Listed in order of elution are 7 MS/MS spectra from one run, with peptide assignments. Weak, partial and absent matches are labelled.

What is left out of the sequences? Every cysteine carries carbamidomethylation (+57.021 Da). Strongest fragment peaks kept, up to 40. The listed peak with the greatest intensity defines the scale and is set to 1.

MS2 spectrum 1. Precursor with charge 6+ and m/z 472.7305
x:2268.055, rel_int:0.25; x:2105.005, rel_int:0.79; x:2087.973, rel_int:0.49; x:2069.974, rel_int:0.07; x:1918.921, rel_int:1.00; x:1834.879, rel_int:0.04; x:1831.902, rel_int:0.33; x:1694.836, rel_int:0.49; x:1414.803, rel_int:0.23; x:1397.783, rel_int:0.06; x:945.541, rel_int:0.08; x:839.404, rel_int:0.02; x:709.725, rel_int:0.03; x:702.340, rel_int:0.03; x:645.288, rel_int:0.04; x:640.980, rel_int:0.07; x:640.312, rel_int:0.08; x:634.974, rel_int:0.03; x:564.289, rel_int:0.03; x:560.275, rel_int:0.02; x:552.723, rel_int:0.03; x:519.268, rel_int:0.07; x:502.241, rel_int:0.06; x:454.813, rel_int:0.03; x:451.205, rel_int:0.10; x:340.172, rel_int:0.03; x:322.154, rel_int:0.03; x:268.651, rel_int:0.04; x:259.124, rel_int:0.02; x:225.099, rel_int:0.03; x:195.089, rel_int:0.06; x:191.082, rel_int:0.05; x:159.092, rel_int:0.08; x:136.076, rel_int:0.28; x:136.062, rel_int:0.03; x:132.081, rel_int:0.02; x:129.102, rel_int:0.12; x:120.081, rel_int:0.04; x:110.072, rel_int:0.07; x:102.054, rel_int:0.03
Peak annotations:
y(14) 1694.84
y(15) 1831.90
y(16) 1918.92
y(16)+++ 640.31
y(17) 2105.01
y(17)+++ 702.34
y(18) 2268.06
b(2) 195.09
b(4) 451.21
b(5) 564.29
y(14)-NH3++ 839.40
y(17)-NH3 2087.97
internal SH 225.10
internal SHP 322.15
internal RSCR 560.28
immonium H 110.07
immonium F 120.08
immonium Y 136.08
immonium W 159.09
Match: GHQQLYWSHPRKFGQGSRSCRVC, strong, 90%
Precursor mass error: -0.4 ppm
Share of listed intensity explained: 79%
Protein: Small ribosomal subunit protein uS14 (Rps29, P62274)
Location: 2-24
Organism: Mus musculus

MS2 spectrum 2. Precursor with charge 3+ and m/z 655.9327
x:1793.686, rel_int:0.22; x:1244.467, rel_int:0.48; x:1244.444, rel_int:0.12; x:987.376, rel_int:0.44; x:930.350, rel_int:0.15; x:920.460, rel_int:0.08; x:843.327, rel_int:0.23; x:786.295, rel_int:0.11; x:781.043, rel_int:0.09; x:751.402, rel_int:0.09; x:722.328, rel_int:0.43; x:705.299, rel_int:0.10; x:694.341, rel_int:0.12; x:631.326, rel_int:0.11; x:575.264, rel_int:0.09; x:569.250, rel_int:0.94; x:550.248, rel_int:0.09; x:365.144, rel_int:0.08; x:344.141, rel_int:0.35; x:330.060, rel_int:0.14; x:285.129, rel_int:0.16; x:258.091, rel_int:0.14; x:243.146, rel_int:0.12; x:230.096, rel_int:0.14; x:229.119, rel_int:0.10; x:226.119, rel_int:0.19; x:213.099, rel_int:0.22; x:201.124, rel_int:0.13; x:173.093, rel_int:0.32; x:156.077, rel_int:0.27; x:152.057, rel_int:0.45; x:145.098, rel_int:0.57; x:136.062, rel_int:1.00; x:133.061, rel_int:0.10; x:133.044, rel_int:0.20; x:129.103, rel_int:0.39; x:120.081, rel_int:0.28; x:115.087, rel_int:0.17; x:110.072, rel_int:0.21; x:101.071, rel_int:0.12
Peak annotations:
y(1) 156.08
y(2) 213.10
y(3) 344.14
y(5) 569.25
y(5)++ 285.13
y(6)++ 365.14
y(7) 786.30
y(8) 843.33
y(9) 930.35
y(10) 987.38
y(12) 1244.47
y(16) 1793.69
b(2) 173.09
b(5) 575.26
b(6) 722.33
b(6)-NH3 705.30
a(2) 145.10
internal PQ 226.12
internal PC-CO 230.10
internal NK 243.15
internal PC 258.09
internal NKCF 550.25
immonium Q 101.07
immonium H 110.07
immonium F 120.08
immonium C(cam) 133.04
Match: TANKCFPCGSGGCPQMGH, very strong, 99%
Precursor mass error: +0.6 ppm
Share of listed intensity explained: 68%
Protein: Pancreatic triacylglycerol lipase (Pnlip, Q6P8U6)
Location: 309-326
Organism: Mus musculus

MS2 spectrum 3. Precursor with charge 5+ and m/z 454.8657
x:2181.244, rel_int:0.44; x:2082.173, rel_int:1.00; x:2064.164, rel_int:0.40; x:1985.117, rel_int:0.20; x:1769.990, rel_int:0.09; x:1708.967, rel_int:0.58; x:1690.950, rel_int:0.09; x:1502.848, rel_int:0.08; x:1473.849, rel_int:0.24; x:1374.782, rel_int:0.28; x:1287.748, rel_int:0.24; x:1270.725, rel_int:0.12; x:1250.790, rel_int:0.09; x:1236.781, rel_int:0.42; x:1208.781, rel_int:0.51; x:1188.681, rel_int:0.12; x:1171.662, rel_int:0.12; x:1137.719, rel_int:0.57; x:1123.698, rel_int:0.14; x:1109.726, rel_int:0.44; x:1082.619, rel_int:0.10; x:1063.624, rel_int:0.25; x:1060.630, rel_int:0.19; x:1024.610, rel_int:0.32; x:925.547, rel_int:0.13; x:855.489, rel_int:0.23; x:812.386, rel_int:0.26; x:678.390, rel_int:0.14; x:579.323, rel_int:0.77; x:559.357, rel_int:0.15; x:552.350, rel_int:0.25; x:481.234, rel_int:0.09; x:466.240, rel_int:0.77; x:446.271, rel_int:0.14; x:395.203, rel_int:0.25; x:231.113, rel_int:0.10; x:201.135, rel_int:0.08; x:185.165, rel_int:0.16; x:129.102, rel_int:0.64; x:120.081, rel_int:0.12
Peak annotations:
y(16) 1690.95
b(20) 2082.17
b(21) 2181.24
b(20)-H2O 2064.16
b(21)-NH3++ 1082.62
immonium F 120.08
Match: PSKGPLQSVQVFGRKKTATAVA, weak, 60%

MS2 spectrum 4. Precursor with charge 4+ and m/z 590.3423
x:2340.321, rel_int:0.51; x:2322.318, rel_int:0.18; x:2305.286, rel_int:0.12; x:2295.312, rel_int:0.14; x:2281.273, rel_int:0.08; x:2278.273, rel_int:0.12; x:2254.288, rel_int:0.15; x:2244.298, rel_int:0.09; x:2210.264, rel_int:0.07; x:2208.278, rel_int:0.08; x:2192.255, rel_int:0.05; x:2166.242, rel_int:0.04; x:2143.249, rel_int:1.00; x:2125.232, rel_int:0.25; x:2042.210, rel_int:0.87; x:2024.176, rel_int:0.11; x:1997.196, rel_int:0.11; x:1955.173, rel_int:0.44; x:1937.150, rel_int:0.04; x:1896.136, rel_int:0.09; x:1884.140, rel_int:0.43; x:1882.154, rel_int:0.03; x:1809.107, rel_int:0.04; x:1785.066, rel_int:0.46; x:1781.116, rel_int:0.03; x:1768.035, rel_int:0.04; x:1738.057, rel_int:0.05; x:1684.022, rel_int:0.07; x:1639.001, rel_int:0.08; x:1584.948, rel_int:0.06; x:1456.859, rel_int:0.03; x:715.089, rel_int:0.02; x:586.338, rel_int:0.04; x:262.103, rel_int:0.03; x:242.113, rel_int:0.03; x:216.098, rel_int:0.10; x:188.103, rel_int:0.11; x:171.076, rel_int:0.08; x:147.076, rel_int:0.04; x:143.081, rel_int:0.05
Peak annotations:
y(1) 147.08
y(2) 262.10
y(12) 1456.86
y(13) 1584.95
y(14) 1684.02
y(15) 1785.07
y(16) 1884.14
y(17) 1955.17
y(18) 2042.21
y(19) 2143.25
y(19)+++ 715.09
y(20) 2244.30
b(2) 216.10
y(15)-NH3 1768.04
y(17)-H2O 1937.15
y(19)-H2O 2125.23
a(2) 188.10
Match: NTTSAVTVKSAIRRLKELKDQ, very strong, 99%
Precursor mass error: +0.4 ppm
Share of listed intensity explained: 64%
Protein: Large ribosomal subunit protein eL43 (Rpl37a, P61514)
Location: 72-92
Organism: Mus musculus

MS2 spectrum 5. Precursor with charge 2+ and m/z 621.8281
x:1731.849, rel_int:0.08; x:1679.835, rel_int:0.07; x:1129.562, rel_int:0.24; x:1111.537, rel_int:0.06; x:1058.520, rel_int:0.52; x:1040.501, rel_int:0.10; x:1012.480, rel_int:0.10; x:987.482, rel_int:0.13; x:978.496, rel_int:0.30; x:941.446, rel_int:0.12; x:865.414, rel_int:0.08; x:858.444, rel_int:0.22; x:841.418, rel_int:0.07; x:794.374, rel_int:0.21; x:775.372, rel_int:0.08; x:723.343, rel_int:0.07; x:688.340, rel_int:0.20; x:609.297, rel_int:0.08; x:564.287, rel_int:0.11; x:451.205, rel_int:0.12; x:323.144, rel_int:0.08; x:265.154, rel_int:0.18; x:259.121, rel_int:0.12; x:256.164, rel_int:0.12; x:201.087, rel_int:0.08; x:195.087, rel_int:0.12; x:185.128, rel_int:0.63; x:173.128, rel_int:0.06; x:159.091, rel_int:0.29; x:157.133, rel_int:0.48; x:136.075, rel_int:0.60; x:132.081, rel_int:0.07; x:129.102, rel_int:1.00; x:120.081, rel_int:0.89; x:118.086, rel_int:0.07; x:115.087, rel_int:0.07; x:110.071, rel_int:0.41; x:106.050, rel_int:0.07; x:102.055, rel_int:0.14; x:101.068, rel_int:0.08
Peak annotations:
y(1) 118.09
y(2) 265.15
y(6) 688.34
y(8) 858.44
y(9) 987.48
y(10) 1058.52
y(11) 1129.56
b(2) 185.13
b(3) 256.16
b(10) 978.50
y(8)-NH3 841.42
a(2) 157.13
internal AE 201.09
immonium E 102.06
immonium H 110.07
immonium F 120.08
Match: IAAEGIHTGQFV, very strong, 99%
Precursor mass error: +1.0 ppm
Share of listed intensity explained: 55%

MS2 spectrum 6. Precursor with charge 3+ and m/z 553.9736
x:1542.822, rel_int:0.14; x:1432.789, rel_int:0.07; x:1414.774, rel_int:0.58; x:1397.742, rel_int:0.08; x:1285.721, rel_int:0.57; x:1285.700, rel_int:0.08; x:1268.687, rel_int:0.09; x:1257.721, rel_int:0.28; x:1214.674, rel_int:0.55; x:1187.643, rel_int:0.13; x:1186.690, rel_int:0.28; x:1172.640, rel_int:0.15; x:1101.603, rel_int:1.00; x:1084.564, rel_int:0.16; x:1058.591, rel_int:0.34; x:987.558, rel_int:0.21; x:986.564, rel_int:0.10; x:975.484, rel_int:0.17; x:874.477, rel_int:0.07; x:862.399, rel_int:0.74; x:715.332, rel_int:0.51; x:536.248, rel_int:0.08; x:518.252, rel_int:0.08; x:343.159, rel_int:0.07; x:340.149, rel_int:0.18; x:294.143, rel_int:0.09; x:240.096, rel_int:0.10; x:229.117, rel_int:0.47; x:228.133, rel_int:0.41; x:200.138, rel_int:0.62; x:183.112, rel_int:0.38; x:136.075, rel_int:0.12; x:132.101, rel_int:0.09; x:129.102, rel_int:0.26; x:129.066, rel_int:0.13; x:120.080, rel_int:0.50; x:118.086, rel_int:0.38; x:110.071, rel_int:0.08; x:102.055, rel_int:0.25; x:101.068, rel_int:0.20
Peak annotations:
y(1) 118.09
y(12) 1432.79
b(2) 228.13
b(3) 343.16
b(8) 986.56
b(9) 1101.60
b(10) 1214.67
b(11) 1285.72
b(12) 1414.77
b(13) 1542.82
y(2)-NH3 229.12
y(10)-NH3 1172.64
b(9)-NH3 1084.56
b(11)-NH3 1268.69
b(12)-NH3 1397.74
a(2) 200.14
a(10) 1186.69
a(11) 1257.72
immonium E 102.06
immonium F 120.08
Match: NLDKFRVLDLAEQV, very strong, 99%
Precursor mass error: -0.1 ppm
Share of listed intensity explained: 62%
Protein: Splicing factor 45 (Rbm17, Q8JZX4)
Location: 392-405
Organism: Mus musculus

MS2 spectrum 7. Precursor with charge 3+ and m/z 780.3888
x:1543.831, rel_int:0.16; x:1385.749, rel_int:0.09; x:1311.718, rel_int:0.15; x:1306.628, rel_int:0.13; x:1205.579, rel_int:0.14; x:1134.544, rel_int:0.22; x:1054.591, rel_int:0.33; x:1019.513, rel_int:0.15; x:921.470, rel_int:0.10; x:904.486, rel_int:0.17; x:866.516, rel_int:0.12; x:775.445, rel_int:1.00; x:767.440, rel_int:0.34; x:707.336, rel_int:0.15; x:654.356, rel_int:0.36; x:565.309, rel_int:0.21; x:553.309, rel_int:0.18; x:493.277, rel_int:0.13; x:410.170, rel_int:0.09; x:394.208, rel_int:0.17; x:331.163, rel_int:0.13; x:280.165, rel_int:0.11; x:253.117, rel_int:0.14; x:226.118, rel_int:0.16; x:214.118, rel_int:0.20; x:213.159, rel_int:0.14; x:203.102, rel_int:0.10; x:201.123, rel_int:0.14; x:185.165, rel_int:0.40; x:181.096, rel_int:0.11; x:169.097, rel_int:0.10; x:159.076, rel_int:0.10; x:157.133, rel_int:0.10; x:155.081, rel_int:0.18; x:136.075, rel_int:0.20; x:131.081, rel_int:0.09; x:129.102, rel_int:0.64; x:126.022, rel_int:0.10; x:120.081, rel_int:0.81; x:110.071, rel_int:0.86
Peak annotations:
y(2) 253.12
y(5) 565.31
y(7) 775.45
y(8) 904.49
y(9) 1019.51
y(10) 1134.54
y(11) 1205.58
y(12) 1306.63
b(2) 214.12
b(4)-H2O 394.21
b(5)-H2O 493.28
internal FFD 410.17
internal PTVFFD 707.34
immonium F 120.08
Match: VNPTVFFDITADDEPLGRVSF, strong, 90%
Precursor mass error: -1.5 ppm
Share of listed intensity explained: 40%
Protein: Peptidyl-prolyl cis-trans isomerase A (Ppia, P17742)
Location: 2-22
Organism: Mus musculus

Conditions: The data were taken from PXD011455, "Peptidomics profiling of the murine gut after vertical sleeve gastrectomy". Sample source (organism): Mus musculus. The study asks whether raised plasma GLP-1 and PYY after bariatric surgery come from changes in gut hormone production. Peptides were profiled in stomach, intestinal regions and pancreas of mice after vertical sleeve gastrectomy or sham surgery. Recorded for this sample: extract: 80% acetonitrile supernatant, HLB solid phase extraction, reduced and alkylated peptides. No digest: the peptides were measured without adding a protease. Measured on Q Exactive.